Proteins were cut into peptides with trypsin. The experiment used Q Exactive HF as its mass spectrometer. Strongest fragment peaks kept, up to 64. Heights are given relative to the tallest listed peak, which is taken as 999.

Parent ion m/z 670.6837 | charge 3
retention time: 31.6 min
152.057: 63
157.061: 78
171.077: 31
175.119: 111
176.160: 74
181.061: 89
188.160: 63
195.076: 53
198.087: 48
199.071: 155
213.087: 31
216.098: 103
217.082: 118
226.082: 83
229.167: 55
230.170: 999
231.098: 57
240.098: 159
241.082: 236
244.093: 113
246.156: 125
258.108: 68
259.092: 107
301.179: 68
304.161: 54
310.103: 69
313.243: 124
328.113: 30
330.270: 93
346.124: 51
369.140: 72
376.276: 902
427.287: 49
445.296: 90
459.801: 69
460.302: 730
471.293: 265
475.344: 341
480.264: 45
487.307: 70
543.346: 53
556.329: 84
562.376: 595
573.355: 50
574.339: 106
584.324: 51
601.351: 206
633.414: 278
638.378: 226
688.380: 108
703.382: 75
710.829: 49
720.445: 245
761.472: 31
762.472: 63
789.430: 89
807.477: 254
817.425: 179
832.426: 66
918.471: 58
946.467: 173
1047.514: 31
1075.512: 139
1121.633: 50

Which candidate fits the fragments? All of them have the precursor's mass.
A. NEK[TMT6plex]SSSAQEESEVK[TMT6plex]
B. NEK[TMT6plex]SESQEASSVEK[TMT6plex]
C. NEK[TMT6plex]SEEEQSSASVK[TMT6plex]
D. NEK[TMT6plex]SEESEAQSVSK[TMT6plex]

C

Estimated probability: 99%
Interpreted peaks: internal SE-H2O 199.071; a2 216.098; internal SE 217.082; b2-H2O 226.082; intact tag 230.170; internal EE-CO 231.098; internal EQ-H2O 240.098; internal EE-H2O 241.082; b2 244.093; internal EQ 258.108; internal EE 259.092; b3^2 301.179; internal SEE-H2O 328.113; internal SEE 346.124; y1 376.276; internal K[TMT6plex]S-H2O 427.287; internal K[TMT6plex]S 445.296; y2 475.344; internal EK[TMT6plex] 487.307; internal EK[TMT6plex]S-H2O 556.329; y3 562.376; a3 573.355; internal EK[TMT6plex]S 574.339; b3-NH3 584.324; b3 601.351; y4 633.414; b4 688.380; internal EK[TMT6plex]SE 703.382; y5 720.445; a5 789.430; y6 807.477; b5 817.425; a6 918.471; b6 946.467; a7 1047.514; b7 1075.512